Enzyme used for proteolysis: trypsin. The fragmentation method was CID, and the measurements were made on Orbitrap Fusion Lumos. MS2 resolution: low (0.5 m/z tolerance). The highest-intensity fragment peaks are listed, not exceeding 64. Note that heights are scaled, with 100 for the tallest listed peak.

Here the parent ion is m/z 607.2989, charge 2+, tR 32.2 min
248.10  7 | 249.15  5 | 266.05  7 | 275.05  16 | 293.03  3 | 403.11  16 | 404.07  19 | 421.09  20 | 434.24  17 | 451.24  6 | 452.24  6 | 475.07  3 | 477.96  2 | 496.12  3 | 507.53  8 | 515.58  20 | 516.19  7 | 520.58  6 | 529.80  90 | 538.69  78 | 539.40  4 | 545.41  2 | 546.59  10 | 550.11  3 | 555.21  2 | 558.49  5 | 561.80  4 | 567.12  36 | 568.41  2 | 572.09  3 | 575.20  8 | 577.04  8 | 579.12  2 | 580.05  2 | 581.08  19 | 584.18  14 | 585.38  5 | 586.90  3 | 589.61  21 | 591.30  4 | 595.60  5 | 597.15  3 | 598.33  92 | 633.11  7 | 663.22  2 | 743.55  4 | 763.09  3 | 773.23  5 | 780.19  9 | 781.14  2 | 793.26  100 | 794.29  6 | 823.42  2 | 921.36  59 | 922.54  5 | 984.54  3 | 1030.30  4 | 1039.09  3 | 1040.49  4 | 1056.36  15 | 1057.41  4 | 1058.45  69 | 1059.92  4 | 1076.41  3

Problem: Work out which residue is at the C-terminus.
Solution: H (histidine).

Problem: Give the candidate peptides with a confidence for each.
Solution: [TMTpro]-EFPDQHH (confidence 0.90)

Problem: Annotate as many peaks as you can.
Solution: y2-H2O 275.05, y2 293.03, y3-H2O 403.11, y3-NH3 404.07, y3 421.09, b1 434.24, b6++ 529.80, b2 581.08, parent-H2O++ 598.33, y5 633.11, y6 780.19, y6 iso1 781.14, b4 793.26, b4 iso1 794.29, b5 921.36, b5 iso1 922.54, b6-H2O 1040.49, b6 1058.45